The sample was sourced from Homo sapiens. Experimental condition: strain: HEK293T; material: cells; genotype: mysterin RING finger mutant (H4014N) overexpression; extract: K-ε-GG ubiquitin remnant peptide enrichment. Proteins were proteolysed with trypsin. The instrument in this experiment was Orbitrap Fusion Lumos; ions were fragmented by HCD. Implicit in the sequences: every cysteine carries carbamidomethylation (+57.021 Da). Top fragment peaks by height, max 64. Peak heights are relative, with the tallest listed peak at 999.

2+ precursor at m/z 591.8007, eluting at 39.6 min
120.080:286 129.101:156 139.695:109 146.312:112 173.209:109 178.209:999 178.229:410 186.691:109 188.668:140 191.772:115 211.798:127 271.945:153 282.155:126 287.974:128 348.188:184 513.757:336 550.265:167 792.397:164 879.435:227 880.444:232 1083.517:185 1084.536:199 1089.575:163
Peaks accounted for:
120.080 → Imm-F
129.101 → a2
348.188 → y3
513.757 → y8^2+
550.265 → y5
792.397 → y6
879.435 → y7
880.444 → y7 isotope
1083.517 → y9
Suggested sequence: VGFSK(+114.04)AMSNK (near certain)
Theoretical neutral mass: 1181.5863 Da; Precursor mass error: +0.5 ppm; Protein match: Phenylalanine--tRNA ligase alpha subunit (FARSA, Q9Y285); Neutral mass: 1181.587 Da; Residues whose order the peaks leave open: A6-M7, S8-K10